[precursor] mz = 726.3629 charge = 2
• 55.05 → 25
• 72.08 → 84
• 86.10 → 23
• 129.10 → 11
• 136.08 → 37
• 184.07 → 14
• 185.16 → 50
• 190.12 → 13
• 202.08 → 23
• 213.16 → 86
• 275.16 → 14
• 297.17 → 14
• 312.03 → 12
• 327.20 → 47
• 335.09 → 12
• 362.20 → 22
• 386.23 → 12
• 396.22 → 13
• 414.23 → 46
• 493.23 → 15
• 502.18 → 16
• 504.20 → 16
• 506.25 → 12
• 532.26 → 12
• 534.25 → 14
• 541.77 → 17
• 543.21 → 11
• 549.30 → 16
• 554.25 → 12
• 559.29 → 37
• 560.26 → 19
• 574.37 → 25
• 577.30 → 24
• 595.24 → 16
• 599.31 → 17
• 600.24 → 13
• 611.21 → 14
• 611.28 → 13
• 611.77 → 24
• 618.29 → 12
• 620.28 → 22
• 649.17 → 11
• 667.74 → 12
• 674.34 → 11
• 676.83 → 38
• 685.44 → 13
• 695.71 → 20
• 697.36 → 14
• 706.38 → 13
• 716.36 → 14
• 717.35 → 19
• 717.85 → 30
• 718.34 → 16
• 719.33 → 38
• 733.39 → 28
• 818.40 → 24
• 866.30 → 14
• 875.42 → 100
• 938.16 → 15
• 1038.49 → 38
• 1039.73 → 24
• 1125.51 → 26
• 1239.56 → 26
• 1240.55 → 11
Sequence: VLNSYGVGQDGSQK
Est. probability: 0.99
Monoisotopic mass: 1450.7052 Da
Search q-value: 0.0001
Source protein: Large ribosomal subunit protein eL15 (rpl15A, I3R1Z8)
Residues: 115-128
Taxon: Haloferax mediterranei
Annotation: y9 = 875.42, b2 = 213.16, immonium V = 72.08, a2 = 185.16, b3 = 327.20, b4 = 414.23, y13^2 = 676.83, y7 = 719.33, y10 = 1038.49, immonium Y = 136.08, b5-H2O = 559.29, parent-NH3^2 = 717.85, b7 = 733.39, y11 = 1125.51, y12 = 1239.56, y8 = 818.40, y12-NH3^2 = 611.77, b5 = 577.30, internal-NS = 202.08, immonium L/I = 86.10, y3 = 362.20, y12^2 = 620.28, b5-NH3 = 560.26, parent-H2O^2 = 717.35, a5 = 549.30, internal-NS-H2O = 184.07, b7-NH3 = 716.36, y5 = 534.25, b4-H2O = 396.22, y12-H2O^2 = 611.28, y11-H2O^2 = 554.25

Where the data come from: Biological source: Haloferax mediterranei ATCC 33500. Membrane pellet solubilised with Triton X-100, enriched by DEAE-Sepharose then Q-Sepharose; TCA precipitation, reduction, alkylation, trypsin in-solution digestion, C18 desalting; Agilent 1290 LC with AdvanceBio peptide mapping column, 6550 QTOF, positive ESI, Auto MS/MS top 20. Recorded for this sample: strain: R-4 (ATCC 33500); material: membrane fraction (detergent micelles); genotype: wild type; treatment: anaerobic with 50 mM nitrate (denitrifying); time: 6 days anaerobic incubation; medium: 20% salt water with 0.5% yeast extract; extract: Triton X-100 solubilised membrane proteins; method: reversed-phase peptide LC, positive ESI QTOF, Auto MS/MS. Proteolysis was carried out with trypsin. The technique used to fragment the peptides was CID.